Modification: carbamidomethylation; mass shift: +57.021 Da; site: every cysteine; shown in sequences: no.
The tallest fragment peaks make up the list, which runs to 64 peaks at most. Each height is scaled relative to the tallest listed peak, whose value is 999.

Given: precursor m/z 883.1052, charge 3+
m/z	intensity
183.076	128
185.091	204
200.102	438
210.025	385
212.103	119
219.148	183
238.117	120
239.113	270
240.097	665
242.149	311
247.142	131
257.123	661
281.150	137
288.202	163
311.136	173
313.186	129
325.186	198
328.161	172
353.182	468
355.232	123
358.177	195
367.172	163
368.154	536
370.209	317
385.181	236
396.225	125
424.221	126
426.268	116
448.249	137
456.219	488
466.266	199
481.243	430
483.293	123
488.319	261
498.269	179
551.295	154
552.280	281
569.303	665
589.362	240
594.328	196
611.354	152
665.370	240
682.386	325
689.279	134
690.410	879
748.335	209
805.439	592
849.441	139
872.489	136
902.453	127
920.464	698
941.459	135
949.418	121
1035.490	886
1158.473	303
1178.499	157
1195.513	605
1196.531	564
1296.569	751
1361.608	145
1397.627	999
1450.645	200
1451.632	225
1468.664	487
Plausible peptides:
1. AQQQLLQQQLATTCDDDTTSLLR (0.99)
Elemental formula: C108H183N33O42S
Theoretical neutral mass: 2646.2919 Da
Mass error: +0.7 ppm
Share of listed intensity explained: 61%
Backbone bonds with an ion: 16 of 22
Neutral mass: 2646.294 Da
Order not shown by the fragments: A1-Q2, Q7-L10, S20-L21, L22-R23
Peak assignments: 183.076: b(2)-NH3, 200.102: b(2), 242.149: int QL, 257.123: int QQ, 288.202: y(2), 311.136: b(3)-NH3, 313.186: int QLA, 328.161: b(3), 355.232: int QLL, 370.209: int QQL, 385.181: int QQQ, 456.219: b(4), 483.293: int QQLL, 488.319: y(4), 551.295: b(5)-H2O, 552.280: b(5)-NH3, 569.303: b(5), 589.362: y(5), 682.386: b(6), 690.410: y(6), 805.439: y(7), 902.453: y(8)-H2O, 920.464: y(8), 1035.490: y(9), 1178.499: y(10)-NH3, 1195.513: y(10), 1296.569: y(11), 1397.627: y(12), 1450.645: y(13)-H2O, 1451.632: y(13)-NH3, 1468.664: y(13)

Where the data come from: The specimen is from Mus musculus. The sample: strain: C57BL/6J; material: testis; time: 8 weeks of age; extract: calmodulin immunoprecipitation eluate. The proteins underwent trypsin digestion. Instrument used: Q Exactive HF. Peaks come from MaxQuant's processed lists, in which most multiply charged fragments are given as 1+.